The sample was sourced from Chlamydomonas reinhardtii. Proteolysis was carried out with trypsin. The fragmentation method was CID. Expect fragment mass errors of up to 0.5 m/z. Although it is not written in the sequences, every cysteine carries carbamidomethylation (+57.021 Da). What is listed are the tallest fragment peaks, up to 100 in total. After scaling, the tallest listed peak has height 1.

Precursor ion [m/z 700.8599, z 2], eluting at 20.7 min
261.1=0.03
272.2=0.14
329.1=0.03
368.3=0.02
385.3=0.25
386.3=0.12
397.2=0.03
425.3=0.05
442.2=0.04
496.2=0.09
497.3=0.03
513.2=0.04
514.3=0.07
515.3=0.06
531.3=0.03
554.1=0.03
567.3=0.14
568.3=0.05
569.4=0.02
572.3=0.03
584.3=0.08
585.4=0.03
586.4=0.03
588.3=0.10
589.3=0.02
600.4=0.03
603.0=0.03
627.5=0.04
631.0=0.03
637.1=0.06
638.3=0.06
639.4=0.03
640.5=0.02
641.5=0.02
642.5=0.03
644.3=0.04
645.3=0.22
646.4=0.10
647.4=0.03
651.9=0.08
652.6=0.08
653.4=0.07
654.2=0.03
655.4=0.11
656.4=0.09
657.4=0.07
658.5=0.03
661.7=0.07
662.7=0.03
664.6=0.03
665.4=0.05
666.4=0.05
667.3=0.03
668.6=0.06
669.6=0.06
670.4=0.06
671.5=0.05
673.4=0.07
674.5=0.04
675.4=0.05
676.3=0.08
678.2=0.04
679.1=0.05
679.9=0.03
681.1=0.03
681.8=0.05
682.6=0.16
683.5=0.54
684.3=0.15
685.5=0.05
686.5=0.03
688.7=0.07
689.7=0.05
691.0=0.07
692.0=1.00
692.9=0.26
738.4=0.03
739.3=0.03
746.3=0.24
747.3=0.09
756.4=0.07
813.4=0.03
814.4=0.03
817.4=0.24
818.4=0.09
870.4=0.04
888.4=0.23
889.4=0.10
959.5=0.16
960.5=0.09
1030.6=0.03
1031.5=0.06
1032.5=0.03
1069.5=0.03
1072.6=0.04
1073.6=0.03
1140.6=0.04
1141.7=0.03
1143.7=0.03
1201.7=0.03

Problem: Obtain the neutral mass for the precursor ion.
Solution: By the relation M = (m/z − 1.00728) × 2, M is 1399.705 Da.

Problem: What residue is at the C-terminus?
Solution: K (lysine).

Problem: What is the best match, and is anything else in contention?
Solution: QEALAAATGGGAAAGGK
How sure: 99%
Other possibilities: none in contention

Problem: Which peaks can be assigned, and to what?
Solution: [(261.1, "y3+"), (329.1, "b3+"), (385.3, "y5-H2O+"), (425.3, "b4-NH3+"), (442.2, "b4+"), (496.2, "b5-NH3+"), (497.3, "b5-NH3+ isotope"), (513.2, "b5+"), (514.3, "y7-NH3+"), (531.3, "y7+"), (567.3, "b6-NH3+"), (568.3, "b6-NH3+ isotope"), (584.3, "b6+"), (585.4, "b6+ isotope"), (588.3, "y8+"), (589.3, "y8+ isotope"), (638.3, "b7-NH3+"), (639.4, "b7-NH3+ isotope"), (645.3, "y9+"), (646.4, "y9+ isotope"), (655.4, "b7+"), (692.0, "p-H2O++"), (738.4, "b8-H2O+"), (746.3, "y10+"), (747.3, "y10+ isotope"), (756.4, "b8+"), (813.4, "b9+"), (817.4, "y11+"), (818.4, "y11+ isotope"), (888.4, "y12+"), (889.4, "y12+ isotope"), (959.5, "y13+"), (960.5, "y13+ isotope"), (1069.5, "b13+"), (1072.6, "y14+"), (1073.6, "y14+ isotope"), (1140.6, "b14+"), (1141.7, "b14+ isotope")]

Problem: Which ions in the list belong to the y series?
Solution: y3, y7, y8, y9, y10, y11, y12, y13 and y14.